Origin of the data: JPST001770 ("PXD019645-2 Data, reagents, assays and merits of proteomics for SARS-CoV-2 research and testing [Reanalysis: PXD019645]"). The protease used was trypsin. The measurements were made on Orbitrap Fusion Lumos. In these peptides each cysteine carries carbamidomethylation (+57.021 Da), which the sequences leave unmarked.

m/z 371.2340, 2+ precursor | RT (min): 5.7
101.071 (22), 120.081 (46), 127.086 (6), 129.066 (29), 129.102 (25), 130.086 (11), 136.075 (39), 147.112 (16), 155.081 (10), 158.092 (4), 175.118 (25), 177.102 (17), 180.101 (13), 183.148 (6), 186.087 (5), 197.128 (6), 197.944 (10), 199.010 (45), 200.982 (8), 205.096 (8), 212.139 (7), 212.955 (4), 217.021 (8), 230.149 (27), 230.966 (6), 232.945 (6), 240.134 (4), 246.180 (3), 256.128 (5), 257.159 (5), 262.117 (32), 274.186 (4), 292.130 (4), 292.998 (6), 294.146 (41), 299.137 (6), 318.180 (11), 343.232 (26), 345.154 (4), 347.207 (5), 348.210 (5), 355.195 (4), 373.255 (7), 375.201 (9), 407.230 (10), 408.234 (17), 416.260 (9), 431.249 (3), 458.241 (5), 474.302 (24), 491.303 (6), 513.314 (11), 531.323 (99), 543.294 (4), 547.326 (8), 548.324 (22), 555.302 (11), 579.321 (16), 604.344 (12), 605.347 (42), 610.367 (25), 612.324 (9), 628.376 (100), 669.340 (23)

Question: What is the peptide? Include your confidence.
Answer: IPGTVVR 0.99

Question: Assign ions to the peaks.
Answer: y1 +R = 175.118; y2 +V = 274.186; y3 +V = 373.255; y4 +T = 474.302; y5 +G = 531.323; y6 +P = 628.376; y1-NH3 = 158.092; y2-NH3 = 257.159; y5-H2O = 513.314; y6-H2O = 610.367; a2 = 183.148; internal-PGT = 256.128; internal-PGTV = 355.195